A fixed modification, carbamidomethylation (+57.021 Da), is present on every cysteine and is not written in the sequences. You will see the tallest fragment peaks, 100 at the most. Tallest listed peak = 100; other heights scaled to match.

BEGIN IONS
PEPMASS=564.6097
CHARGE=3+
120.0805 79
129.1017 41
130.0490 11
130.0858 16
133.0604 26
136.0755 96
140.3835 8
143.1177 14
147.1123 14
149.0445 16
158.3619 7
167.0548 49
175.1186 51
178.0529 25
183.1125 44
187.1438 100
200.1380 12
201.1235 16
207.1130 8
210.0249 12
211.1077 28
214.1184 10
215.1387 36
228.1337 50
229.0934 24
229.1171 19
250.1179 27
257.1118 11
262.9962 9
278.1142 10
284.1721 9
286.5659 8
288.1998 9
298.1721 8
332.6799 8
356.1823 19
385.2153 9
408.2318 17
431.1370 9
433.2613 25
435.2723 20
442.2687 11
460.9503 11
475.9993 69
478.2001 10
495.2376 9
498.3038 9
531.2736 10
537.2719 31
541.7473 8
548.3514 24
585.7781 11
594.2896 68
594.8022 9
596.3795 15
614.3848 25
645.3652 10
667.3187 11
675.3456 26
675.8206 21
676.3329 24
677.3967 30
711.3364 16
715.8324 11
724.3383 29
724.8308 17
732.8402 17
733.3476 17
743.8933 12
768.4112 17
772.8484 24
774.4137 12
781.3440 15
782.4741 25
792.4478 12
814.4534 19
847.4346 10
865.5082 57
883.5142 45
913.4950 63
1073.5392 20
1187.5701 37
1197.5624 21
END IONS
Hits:
#1 LNNYNSGS(+27.99)HEIFLR (toss-up, 45%)
#2 LNNYNS(+27.99)GSHEIFLR (toss-up, 40%)
Peak assignments for the first candidate:
120.0805 immonium F
136.0755 immonium Y
175.1186 y1
200.1380 a2
211.1077 b2-NH3
228.1337 b2
288.1998 y2
435.2723 y3
537.2719 y9 2+
548.3514 y4
585.7781 y10-NH3 2+
594.2896 y10 2+
667.3187 y11-NH3 2+
675.8206 y11 2+
677.3967 y5
724.3383 y12-NH3 2+
732.8402 y12 2+
733.3476 y12 2+ M+1
781.3440 y13-NH3 2+
814.4534 y6
1073.5392 y9
1187.5701 y10

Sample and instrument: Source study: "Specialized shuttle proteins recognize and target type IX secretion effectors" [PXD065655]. The sample material stems from Flavobacterium johnsoniae. The digest was prepared with trypsin. Mass spectrometer used: Q Exactive Plus. Charge deconvolution was applied to those fragments whose charge was readable.